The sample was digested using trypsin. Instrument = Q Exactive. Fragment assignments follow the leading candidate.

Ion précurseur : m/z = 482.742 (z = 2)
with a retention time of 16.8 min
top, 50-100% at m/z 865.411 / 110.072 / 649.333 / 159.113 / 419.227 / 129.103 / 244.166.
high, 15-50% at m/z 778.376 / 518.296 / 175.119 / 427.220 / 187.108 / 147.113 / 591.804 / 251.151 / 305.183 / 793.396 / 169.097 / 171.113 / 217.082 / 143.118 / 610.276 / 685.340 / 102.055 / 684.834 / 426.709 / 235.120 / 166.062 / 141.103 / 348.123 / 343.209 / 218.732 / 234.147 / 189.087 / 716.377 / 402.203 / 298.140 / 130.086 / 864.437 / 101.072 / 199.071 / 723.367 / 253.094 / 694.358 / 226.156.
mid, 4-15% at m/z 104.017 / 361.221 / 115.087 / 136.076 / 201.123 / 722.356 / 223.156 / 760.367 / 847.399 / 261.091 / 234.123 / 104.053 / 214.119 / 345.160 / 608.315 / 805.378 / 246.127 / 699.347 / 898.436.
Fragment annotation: y(1) at 147.11, y(2) at 234.15, y(3) at 305.18, y(4) at 419.23, y(5) at 518.30, y(6) at 649.33, y(7) at 778.38, y(8) at 865.41, b(2) at 187.11, y(1)-18 at 129.10, y(1)-17 at 130.09, y(4)-17 at 402.20, y(7)-18 at 760.37, y(8)-18 at 847.40, b(2)-18 at 169.10, b(3)-18 at 298.14, a(2) at 159.11, int MVN at 345.16, int SEM at 348.12, imm E at 102.06, imm M at 104.05
First choice: VSEMVNASK
How sure: very strong
Formula: C39H69N11O15S
Matched intensity: 44%
Bond coverage: 8 of 8
Observed mass: 963.469 Da
Residues whose order the peaks leave open: none